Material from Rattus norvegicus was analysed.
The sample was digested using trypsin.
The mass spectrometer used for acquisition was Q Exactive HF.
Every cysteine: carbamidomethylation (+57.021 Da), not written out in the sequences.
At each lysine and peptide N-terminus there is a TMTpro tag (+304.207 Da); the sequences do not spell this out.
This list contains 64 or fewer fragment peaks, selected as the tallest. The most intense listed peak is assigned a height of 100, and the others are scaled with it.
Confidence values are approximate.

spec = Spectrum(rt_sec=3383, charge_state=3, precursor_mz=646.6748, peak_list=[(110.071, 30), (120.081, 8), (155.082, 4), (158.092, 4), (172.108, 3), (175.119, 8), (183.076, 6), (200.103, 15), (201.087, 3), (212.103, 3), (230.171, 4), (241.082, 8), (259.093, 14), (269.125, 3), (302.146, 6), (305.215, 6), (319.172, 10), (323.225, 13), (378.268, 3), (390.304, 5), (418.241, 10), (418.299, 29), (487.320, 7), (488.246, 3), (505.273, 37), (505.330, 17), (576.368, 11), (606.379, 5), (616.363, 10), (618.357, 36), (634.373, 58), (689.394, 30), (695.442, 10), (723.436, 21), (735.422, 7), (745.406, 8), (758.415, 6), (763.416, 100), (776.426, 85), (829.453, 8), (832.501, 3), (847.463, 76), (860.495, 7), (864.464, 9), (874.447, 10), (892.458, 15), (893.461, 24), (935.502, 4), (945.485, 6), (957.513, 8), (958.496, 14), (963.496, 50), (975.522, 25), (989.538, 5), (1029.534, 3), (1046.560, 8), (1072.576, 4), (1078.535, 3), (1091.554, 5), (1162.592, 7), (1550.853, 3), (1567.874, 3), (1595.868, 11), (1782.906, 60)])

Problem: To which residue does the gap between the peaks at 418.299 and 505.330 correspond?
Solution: For a gap of 87.031, the match is serine (S), with residue mass 87.032.

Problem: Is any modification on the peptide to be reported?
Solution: Modifications to report: none.

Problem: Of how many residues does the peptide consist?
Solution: It has 16 residues.

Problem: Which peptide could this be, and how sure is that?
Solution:
1. LSEEEAQASAISVGSR - 99%

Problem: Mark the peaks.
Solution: 158.092: y1-NH3; 172.108: int. AQ-CO; 175.119: y1; 183.076: int. EA-H2O; 200.103: int. AQ; 201.087: int. EA; 241.082: int. EE-H2O; 259.093: int. EE; 302.146: y3-NH3; 305.215: tag ion; 319.172: y3; 390.304: a1; 418.241: y4; 418.299: b1; 487.320: b2-H2O; 488.246: y5-NH3; 505.273: y5; 505.330: b2; 606.379: a3; 616.363: b3-H2O; 618.357: y6; 634.373: b3; 689.394: y7; 735.422: a4; 745.406: b4-H2O; 758.415: y8-H2O; 763.416: b4; 776.426: y8; 829.453: y9-H2O; 847.463: y9; 864.464: a5; 874.447: b5-H2O; 892.458: b5; 935.502: a6; 945.485: b6-H2O; 957.513: y10-H2O; 958.496: y10-NH3; 963.496: b6; 975.522: y10; 1029.534: y11-NH3; 1046.560: y11; 1091.554: b7; 1162.592: b8

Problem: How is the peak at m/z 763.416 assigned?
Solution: m/z 763.416 is due to b4, that is, the first 4 residues (LSEE), charge 1+.

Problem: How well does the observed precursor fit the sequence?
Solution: Taking 646.6748 as the calculated m/z, the error equals 0.0 ppm.

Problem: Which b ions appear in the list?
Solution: b1, b2, b3, b4, b5, b6, b7 and b8.